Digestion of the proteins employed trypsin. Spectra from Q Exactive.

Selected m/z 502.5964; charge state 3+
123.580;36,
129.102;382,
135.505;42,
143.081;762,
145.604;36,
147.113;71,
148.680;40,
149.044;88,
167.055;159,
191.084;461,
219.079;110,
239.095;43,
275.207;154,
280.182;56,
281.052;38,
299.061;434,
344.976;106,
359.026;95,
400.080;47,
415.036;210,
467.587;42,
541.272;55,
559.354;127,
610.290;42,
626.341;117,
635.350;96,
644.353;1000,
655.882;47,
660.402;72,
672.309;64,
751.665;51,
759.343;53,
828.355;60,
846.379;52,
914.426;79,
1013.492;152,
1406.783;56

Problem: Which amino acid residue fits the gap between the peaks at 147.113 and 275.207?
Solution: It works out to 128.094, which fits lysine (K) (residue mass 128.095).

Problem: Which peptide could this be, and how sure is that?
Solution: SMPRAESSTGGAVKK [very high]

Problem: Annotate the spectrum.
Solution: {"129.102": "y_1-H2O", "147.113": "y_1", "191.084": "a_2", "219.079": "b_2", "275.207": "y_2", "280.182": "y_6²⁺", "541.272": "internal PRAES", "559.354": "y_6", "635.350": "y_13-H2O²⁺", "644.353": "y_13²⁺", "660.402": "y_7", "672.309": "b_6", "759.343": "b_7", "846.379": "b_8"}